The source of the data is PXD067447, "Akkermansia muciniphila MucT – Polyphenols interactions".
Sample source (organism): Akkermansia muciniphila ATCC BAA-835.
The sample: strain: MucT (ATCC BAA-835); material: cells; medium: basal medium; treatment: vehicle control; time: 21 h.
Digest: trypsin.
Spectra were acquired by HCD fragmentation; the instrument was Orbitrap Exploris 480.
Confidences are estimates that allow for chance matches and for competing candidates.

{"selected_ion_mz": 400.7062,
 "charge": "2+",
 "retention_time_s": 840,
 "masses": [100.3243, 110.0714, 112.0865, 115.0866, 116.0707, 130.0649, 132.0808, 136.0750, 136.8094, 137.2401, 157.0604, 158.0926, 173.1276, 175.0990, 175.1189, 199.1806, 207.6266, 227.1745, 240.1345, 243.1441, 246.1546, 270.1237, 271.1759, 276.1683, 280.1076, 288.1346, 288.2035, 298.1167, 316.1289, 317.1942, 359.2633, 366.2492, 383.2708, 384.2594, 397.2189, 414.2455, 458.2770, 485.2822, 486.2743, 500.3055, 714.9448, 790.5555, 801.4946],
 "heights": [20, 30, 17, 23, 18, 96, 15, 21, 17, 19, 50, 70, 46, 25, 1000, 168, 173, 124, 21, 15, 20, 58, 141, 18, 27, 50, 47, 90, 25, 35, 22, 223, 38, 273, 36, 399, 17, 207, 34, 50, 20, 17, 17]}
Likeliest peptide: EWAPAAR
Confidence: confident
Also possible: none
Formula: C36H53N11O10
Monoisotopic mass: 799.3977 Da
Precursor error: +0.2 ppm
Explained intensity: 56%
Cleavages seen: 5 of 6
Protein match: 1,4-alpha-glucan branching enzyme (Amuc_1751, B2UML3)
Location: 69-75
Organism: Akkermansia muciniphila
Neutral mass: 799.398 Da
Order not shown by the fragments: E1-W2
Ion assignments: y1 175.1189 | y4 414.2455 | y5 485.2822 | y4(2+) 207.6266 | b2-H2O 298.1167 | y1-NH3 158.0926 | a2 288.1346 | y4-NH3 397.2189 | y3 317.1942 | b2 316.1289 | int. APA 240.1345 | y2 246.1546 | imm R-NH3 112.0865 | y5(2+) 243.1441